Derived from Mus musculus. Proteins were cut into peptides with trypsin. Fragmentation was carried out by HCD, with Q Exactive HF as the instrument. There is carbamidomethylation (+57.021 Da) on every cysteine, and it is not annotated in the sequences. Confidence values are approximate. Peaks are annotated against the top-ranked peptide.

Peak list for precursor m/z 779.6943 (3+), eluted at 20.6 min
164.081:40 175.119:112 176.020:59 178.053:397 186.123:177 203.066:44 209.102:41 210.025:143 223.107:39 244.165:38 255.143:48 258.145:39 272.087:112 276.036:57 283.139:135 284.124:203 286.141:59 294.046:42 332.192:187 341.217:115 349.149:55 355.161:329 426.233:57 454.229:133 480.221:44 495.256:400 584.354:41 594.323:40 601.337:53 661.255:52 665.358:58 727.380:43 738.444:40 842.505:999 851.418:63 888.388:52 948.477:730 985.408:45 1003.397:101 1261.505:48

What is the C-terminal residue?
Lysine, written K.

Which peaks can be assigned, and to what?
332.192	y3
495.256	y4
594.323	y5
665.358	y6
851.418	y8
948.477	y9
203.066	b2
661.255	b6
888.388	b9
1261.505	b13
258.145	y2-NH3
272.087	b3-H2O
985.408	b10-H2O
284.124	int. PAD
286.141	int. GLD
349.149	int. YGQ
355.161	int. PADA
454.229	int. PADAV

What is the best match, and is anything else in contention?
N[Deamidated]SSYAHGGLDSNGKPADAVYGQK
Probability correct: 98%

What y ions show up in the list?
y3, y4, y5, y6, y8 and y9.

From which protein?
Ras GTPase-activating protein-binding protein 1 (G3bp1, P97855), residues 37 to 59.

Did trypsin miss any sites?
No, none.